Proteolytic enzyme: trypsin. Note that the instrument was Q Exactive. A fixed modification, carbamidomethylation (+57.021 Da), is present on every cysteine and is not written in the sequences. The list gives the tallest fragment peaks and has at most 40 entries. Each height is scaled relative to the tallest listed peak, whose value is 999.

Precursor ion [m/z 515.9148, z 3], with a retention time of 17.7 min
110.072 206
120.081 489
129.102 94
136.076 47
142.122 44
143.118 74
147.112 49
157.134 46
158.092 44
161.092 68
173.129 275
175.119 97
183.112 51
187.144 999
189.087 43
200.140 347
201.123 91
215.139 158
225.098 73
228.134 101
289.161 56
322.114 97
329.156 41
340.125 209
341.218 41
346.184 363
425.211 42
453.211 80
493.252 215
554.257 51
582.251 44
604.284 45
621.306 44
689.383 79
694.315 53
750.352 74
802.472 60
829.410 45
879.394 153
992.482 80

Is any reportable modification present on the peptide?
None.

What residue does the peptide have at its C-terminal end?
R (arginine).

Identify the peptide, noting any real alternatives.
TLDSHIEEQFGGGR
P(correct): 99%

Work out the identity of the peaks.
175.12 y1
289.16 y3
346.18 y4
493.25 y5
621.31 y6
750.35 y7
879.39 y8
992.48 y9
215.14 b2
554.26 b5
158.09 y1-NH3
329.16 y4-NH3
604.28 y6-NH3
187.14 a2
225.10 internal SH
322.11 internal DSH-H2O
340.13 internal DSH
453.21 internal LDSH
110.07 imm H
120.08 imm F

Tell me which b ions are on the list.
b2 and b5.